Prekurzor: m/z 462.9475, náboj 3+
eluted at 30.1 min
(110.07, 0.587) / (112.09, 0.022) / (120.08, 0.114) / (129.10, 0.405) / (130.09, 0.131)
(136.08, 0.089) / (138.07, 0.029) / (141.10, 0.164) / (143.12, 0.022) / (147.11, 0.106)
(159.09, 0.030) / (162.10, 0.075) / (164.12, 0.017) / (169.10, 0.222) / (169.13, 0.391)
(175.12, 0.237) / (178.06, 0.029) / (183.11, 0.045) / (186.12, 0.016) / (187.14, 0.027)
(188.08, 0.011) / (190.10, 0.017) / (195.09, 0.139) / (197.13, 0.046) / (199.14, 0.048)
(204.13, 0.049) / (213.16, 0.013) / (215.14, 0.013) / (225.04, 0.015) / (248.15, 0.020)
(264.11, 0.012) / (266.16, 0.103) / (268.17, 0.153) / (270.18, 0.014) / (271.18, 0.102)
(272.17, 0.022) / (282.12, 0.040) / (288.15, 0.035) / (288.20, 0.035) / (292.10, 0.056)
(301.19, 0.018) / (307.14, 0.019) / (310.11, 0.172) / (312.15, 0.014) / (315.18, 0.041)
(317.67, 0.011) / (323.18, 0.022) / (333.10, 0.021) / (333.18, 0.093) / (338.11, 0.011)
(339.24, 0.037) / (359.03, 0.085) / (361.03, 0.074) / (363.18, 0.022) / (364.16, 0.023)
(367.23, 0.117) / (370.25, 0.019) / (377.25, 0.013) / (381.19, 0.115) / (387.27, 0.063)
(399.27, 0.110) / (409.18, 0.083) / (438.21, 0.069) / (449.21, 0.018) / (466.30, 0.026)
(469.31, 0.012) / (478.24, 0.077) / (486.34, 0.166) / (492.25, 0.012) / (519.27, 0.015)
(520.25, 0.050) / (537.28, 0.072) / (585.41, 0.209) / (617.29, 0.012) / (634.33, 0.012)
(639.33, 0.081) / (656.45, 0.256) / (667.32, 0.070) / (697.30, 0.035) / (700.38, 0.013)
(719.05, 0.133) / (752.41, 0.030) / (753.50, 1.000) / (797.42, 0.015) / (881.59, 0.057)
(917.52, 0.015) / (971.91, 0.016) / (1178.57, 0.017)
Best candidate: PVDGHKPAVVVLR (99%)
PTMs: none; Monoisotopic mass: 1385.8143 Da; Intensity explained: 62%; Bonds covered: 10 of 12; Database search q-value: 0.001; Protein: 2-hydroxyacyl-CoA dehydratase subunit D (fldB, A0A0B7GS50); Neutral mass: 1385.821 Da
Assigned peaks: y7 (753.50); imm. H (110.07); a2 (169.13); y6 (656.45); y1 (175.12); internal-PA (169.10); y5 (585.41); internal-DGH (310.11); y4 (486.34); internal-PA-CO (141.10); internal-PAV (268.17); internal-GH (195.09); internal-PAVV (367.23); internal-HK (266.16); y2-NH3 (271.18); internal-VDGH (409.18); internal-DGHK (438.21); y3 (387.27); y8 (881.59); internal-VV (199.14); b2 (197.13); y2 (288.20); internal-PAVVV (466.30); imm. R-NH3 (112.09); internal-GHK (323.18); y3-NH3 (370.25); internal-AVV (270.18); b3 (312.15); internal-VL (213.16); y7 2+ (377.25); b6 (634.33); y4-NH3 (469.31); b6 2+ (317.67)

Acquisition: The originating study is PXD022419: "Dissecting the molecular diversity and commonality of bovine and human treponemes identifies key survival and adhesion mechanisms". Conditions of this sample: material: cell pellet. The sample was digested using trypsin. Acquisition was done on Q Exactive.